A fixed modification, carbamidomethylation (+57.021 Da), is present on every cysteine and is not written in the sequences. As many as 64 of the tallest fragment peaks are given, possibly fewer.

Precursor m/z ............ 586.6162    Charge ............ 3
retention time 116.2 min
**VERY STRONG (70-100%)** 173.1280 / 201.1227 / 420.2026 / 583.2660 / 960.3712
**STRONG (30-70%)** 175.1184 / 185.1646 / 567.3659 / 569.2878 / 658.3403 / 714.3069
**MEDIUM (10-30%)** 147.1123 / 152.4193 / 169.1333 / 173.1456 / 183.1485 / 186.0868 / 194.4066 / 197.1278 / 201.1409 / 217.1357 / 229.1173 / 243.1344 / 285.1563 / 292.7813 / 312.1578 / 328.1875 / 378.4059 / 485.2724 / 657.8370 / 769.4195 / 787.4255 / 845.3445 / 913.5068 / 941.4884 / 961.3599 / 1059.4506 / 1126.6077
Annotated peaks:
- 175.1184: y1 +R
- 420.2026: y4 +GGM
- 583.2660: y5 +Y
- 714.3069: y6 +M
- 845.3445: y7 +M
- 960.3712: y8 +D
- 1059.4506: y9 +V
- 201.1227: b2 +TV
- 485.2724: b5 +VGQ
- 913.5068: b9
- 173.1280: a2
- 186.0868: int. GQ
- 285.1563: int. VGQ
Likeliest peptide: TVVGQITVDMMYGGMR (confident, 99%)
Modifications: none | Elemental formula: C74H124N20O23S3 | Protein match: Citrate synthase, mitochondrial (CS, O75390) | Organism: Homo sapiens | Measured neutral mass: 1756.827 Da | Stretches of unproven order: T1-V2, V3-Q5, I6-T7, G13-M15

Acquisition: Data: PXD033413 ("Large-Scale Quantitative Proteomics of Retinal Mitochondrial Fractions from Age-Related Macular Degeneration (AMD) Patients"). Biological source: Homo sapiens. Sample conditions: material: retinal pigment epithelium, organelle-enriched fraction; clinical group: early AMD (Minnesota Grading System stage 2). The protease used was trypsin. Acquired on Orbitrap Fusion Lumos.